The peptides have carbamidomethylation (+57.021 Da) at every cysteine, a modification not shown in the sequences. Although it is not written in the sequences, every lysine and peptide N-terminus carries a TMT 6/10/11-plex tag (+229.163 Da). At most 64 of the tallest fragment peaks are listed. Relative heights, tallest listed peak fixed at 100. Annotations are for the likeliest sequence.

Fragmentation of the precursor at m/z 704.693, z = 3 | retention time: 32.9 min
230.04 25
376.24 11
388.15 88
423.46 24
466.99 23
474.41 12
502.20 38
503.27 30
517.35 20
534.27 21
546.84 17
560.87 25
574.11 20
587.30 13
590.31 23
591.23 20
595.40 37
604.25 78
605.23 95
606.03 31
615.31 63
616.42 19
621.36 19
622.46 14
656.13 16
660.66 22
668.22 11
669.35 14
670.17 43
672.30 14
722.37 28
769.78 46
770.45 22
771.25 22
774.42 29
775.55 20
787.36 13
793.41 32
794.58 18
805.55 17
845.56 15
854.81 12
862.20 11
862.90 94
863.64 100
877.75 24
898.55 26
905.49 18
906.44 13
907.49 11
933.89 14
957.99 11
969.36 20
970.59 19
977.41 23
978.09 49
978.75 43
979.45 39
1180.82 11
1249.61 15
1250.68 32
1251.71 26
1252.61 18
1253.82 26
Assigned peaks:
mz,ion
388.15,y4+
574.11,y6+ +AD
774.42,y8+ +AE
905.49,y9+ +M
877.75,y15++
845.56,b3+ +EKE
423.46,b3++
466.99,b4++ +S
517.35,b5++ +T
560.87,b6++ +S
604.25,b7++ +S
670.17,b8++ +M
769.78,b10++ +AE
805.55,b11++ +A
862.90,b12++ +D
898.55,b13++ +A
933.89,b14++ +A
969.36,b15++ +A
906.44,y9+ M+1
Leading candidate: EKESTSSMAEADAAAR
Match probability: 99%
Other candidates: n/a
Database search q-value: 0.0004 | From protein: Uncharacterized protein (PCAL00307_LOCUS16738, A0A7S4A262) | Measured neutral mass: 2111.057 Da

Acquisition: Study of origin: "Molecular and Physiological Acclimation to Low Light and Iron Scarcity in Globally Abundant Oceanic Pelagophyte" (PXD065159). Taxon: Pelagomonas calceolata. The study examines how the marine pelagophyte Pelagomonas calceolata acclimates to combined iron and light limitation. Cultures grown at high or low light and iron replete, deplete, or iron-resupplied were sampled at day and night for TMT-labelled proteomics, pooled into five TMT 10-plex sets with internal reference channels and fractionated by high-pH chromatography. Conditions of this sample: strain: CCMP1756; material: cells; medium: Aquil synthetic seawater; mixed conditions: iron replete, deplete and resupply at high and low light, day and night, plus pooled reference; fraction: 9. enzyme=trypsin. MS2 spectra: CID, acquired on LTQ Orbitrap Velos. Fragment masses are of low resolution, good to about 0.5 m/z.